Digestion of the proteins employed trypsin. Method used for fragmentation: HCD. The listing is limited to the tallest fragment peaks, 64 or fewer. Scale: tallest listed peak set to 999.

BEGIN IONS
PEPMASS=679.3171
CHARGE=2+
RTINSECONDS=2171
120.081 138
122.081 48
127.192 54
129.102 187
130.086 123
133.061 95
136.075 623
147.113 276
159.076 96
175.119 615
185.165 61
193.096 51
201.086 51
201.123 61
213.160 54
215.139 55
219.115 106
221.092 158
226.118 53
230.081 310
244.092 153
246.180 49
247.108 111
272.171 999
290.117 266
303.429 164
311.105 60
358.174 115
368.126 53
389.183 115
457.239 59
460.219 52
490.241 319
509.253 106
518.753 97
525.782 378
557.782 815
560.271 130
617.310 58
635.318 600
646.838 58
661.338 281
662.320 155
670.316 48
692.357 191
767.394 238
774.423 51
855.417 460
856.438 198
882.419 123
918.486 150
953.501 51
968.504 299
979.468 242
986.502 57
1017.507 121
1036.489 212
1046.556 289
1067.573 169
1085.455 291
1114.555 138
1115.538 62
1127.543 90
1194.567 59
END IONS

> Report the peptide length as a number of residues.
Its length is 13 residues.

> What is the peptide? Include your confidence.
YGTGPDGSVDYVK
Match probability: 0.99

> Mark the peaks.
147.11 -> y1+, 246.18 -> y2+, 767.39 -> y7+, 882.42 -> y8+, 979.47 -> y9+, 490.24 -> y9++, 1036.49 -> y10+, 518.75 -> y10++, 1194.57 -> y12+, 221.09 -> b2+, 129.10 -> y1-H2O+, 130.09 -> y1-NH3+, 692.36 -> y6-H2O+, 560.27 -> y11-H2O++, 193.10 -> a2+, 670.32 -> precursor-H2O++, 136.08 -> imm(Y)

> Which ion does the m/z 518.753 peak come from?
m/z 518.753 is assigned as y10++, that is, the last 10 residues (GPDGSVDYVK), charge 2+.

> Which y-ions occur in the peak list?
y1, y2, y7, y8, y9, y10 and y12.

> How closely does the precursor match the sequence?
Calculated m/z: 679.3172; error: -0.1 ppm.